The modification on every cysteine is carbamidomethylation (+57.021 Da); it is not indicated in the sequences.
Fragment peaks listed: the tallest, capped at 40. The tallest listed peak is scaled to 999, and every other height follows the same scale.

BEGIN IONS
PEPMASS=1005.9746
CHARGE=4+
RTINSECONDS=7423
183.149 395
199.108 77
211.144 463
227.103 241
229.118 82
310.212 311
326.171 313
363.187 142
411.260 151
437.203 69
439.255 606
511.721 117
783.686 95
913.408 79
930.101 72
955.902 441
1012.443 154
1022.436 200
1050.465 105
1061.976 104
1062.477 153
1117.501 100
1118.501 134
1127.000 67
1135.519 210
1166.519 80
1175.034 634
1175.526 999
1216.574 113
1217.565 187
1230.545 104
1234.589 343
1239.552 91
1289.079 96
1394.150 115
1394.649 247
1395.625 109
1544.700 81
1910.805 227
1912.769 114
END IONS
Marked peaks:
  183.149 int(PI-CO)
  199.108 int(EP-CO)
  211.144 int(PI)
  227.103 int(EP)
  229.118 int(VE)
  310.212 int(LVP)
  326.171 int(VEP)
  363.187 y3
  439.255 int(PIVE)
  783.686 y20+++
  913.408 y7
  955.902 y16++
  1012.443 y17++
  1022.436 b9
  1050.465 y8
  1061.976 y18++
  1062.477 y18++ M+1
  1117.501 b10-H2O
  1118.501 b10-NH3
  1135.519 b10
  1166.519 y20-NH3++
  1175.034 y20++
  1175.526 y20++ M+1
  1216.574 b11-H2O
  1217.565 b11-NH3
  1230.545 y21-H2O++
  1234.589 b11
  1239.552 y21++
  1289.079 y22++
  1394.150 y24++
  1394.649 y24++ M+1
  1910.805 y16
Plausible peptides:
1. YASICQQNGLVPIVEPEVLPDGD(-h2o)HDLEHCQYVSEK (prob. 0.15)
2. YASICQQNGLVPIVEPEVLPD(-h2o)GDHDLEHCQYVSEK (prob. 0.15)
3. YASICQQNGLVPIVEPEVLPDGDHD(-h2o)LEHCQYVSEK (prob. 0.10)

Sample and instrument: Sampled organism(s): Rattus norvegicus. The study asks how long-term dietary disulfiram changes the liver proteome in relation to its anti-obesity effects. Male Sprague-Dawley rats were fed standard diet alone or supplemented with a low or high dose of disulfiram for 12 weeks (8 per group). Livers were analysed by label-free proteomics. Experimental condition: strain: Sprague-Dawley; material: liver; treatment: none (standard diet alone); dose: 0 mg/kg body weight; medium: standard diet; time: 12 weeks. Proteins were subjected to digestion with trypsin. Instrument: Q Exactive, HCD.